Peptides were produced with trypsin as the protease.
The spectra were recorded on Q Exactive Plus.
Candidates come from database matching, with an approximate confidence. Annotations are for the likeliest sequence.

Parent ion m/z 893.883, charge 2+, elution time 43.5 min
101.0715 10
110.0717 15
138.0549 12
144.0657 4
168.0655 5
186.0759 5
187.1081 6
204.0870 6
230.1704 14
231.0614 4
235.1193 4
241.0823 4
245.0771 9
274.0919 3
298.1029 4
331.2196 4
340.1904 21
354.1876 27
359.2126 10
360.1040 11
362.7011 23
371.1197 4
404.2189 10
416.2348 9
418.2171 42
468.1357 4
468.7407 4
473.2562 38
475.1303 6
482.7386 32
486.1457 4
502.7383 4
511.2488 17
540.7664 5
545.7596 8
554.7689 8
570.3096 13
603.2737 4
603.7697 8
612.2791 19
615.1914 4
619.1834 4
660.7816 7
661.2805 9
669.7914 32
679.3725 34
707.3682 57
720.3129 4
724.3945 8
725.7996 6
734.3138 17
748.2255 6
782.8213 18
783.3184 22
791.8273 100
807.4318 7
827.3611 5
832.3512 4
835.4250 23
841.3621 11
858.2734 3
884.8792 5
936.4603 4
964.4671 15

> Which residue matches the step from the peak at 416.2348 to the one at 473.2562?
Peak-to-peak difference 57.0214; matches glycine (G), residue mass 57.0215.

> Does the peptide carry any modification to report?
Yes; a TMT 6/10/11-plex tag on the N-terminus.

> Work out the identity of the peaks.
{"b13²⁺": 791.8273, "b5": 707.3682, "b3": 473.2562, "a5": 679.3725, "b7²⁺": 482.7386, "b11²⁺": 669.7914, "b6": 835.4250, "b13-NH3²⁺": 783.3184, "b10²⁺": 612.2791, "b13-H2O²⁺": 782.8213, "b12²⁺": 734.3138, "b8²⁺": 511.2488, "imm H": 110.0717, "b7": 964.4671, "cleaved tag": 230.1704, "b4": 570.3096, "internal DDE": 360.1040, "b14²⁺": 841.3621, "b1": 359.2126, "imm Q": 101.0715, "b2": 416.2348, "internal DE": 245.0771, "b11-NH3²⁺": 661.2805, "b10-NH3²⁺": 603.7697, "b9-H2O²⁺": 545.7596, "b9²⁺": 554.7689, "b11-H2O²⁺": 660.7816, "a6": 807.4318, "b12-NH3²⁺": 725.7996, "y2-H2O": 187.1081, "internal DDED": 475.1303, "p-H2O²⁺": 884.8792, "internal DD": 231.0614, "a1": 331.2196, "b14-H2O²⁺": 832.3512, "b10-H2O²⁺": 603.2737, "b8-NH3²⁺": 502.7383, "internal PH": 235.1193}

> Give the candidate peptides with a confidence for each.
[TMT6plex]-EGGPHQEGSDDEDVS
Conf.: very high
Other possibilities: none

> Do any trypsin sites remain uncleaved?
None.

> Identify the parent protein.
Proenkephalin-A (A0A8C0TW28), residues 421 to 435; number of other genes with the same peptide: 2.

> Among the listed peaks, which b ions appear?
b1, b2, b3, b4, b5, b6, b7, b8, b9, b10, b11, b12, b13 and b14.

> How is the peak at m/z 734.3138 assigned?
The ion observed at m/z 734.3138 is b12²⁺. It represents the first 12 residues (EGGPHQEGSDDE), charge 2+.